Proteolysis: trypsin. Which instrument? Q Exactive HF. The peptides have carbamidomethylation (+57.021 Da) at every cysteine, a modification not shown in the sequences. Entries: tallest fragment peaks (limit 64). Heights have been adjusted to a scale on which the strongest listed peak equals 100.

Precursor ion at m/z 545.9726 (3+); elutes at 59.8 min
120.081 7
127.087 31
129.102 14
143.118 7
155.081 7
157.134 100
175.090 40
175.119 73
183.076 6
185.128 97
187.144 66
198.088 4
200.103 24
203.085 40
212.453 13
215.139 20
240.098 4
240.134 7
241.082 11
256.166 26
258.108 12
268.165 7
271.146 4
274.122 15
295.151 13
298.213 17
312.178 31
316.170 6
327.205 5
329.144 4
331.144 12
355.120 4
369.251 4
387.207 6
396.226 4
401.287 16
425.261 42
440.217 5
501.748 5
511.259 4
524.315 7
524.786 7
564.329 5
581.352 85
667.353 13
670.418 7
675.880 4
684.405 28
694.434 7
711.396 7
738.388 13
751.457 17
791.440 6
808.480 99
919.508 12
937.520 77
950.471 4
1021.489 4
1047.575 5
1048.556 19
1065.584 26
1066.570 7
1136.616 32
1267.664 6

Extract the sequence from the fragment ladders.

Precursor m/z = 545.9726, charge = 3+, neutral mass = 1634.896 Da.

The y ions, taken from the C-terminus, build up from water plus a proton (19.018):
y1 175.119: +156.101 = R
y2 312.178: +137.059 = H
y3 425.261: +113.083 = L/I
y? 581.352: +156.091 = possibly R, or G + V (order not shown)
y? 694.434: +113.082 = L/I
y? 751.457: +57.023 = G
y? 808.480: +57.023 = G
y? 937.520: +129.040 = E
y? 1065.584: +128.064 = Q
y? 1136.616: +71.032 = A
y? 1267.664: +131.048 = M
Delta (MH+ - last y): 368.24 = a gap that this step does not resolve

The b series is read from the N-terminus and starts from a proton (1.007):
b2 185.128: +184.121 = possibly A + L/I (order not shown)
b3 298.213: +113.085 = L/I
b4 369.251: +71.038 = A

From these steps alone: [184.121 Da]LAMAQEGGL[156.091 Da]LHR. Each L may be isoleucine.

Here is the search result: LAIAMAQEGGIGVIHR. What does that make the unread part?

LA accounts for the 184.121 gap (calc. 184.121).
GV accounts for the 156.091 gap (calc. 156.090).
Its calculated mass is 1634.893 Da, and the precursor gives 1634.896.

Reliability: 99%
Ions assigned: 157.134 a2; 808.480 y8; 185.128 b2; 581.352 y5; 937.520 y9; 175.119 y1; 425.261 y3; 175.090 int AM-28; 203.085 int AM; 1136.616 y11; 312.178 y2; 256.166 int AIA; 1065.584 y10; 200.103 int AQ; 1048.556 y10-17; 751.457 y7; 298.213 b3; 274.122 int AMA; 295.151 y2-17; 258.108 int QE; 919.508 y9-18; 331.144 int MAQ; 694.434 y6; 524.786 y10-17^2+; 316.170 int IAM; 387.207 int AIAM; 1267.664 y12; 564.329 y5-17; 1047.575 y10-18; 327.205 int GIGV; 240.098 int QE-18; 369.251 b4; 329.144 int AQE; 396.226 y8-17^2+